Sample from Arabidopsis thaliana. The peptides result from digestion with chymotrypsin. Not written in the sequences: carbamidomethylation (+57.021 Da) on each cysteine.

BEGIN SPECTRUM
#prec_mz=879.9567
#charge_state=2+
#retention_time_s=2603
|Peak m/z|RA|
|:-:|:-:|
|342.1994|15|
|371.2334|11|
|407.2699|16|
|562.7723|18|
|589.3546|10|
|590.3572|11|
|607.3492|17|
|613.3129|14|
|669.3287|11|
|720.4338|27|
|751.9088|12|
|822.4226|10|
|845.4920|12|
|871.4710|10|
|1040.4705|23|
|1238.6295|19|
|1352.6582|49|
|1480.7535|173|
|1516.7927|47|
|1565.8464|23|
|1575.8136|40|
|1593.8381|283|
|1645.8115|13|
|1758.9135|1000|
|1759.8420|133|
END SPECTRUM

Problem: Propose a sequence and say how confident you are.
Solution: LEVKHLCDEVEKIF
Match probability: 99%

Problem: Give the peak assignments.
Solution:
y3: 407.2699
y12: 1516.7927
y13: 1645.8115
b3: 342.1994
b5: 607.3492
b6: 720.4338
b9^2: 562.7723
b11: 1352.6582
b12: 1480.7535
b13: 1593.8381
b5-18: 589.3546
b13-18: 1575.8136
a13: 1565.8464
p: 1758.9135

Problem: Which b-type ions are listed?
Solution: b3, b5, b6, b9, b11, b12 and b13.

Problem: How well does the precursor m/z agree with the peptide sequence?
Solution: The deviation from the calculated m/z of 879.9584 is -1.9 ppm.

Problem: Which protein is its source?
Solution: Serine/threonine-protein phosphatase BSU1 (BSU1, Q9LR78), residues 479 to 492; it is shared, with other genes numbering 1.

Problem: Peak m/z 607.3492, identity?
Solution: m/z 607.3492 is b5: the first 5 residues (LEVKH), charge 1+.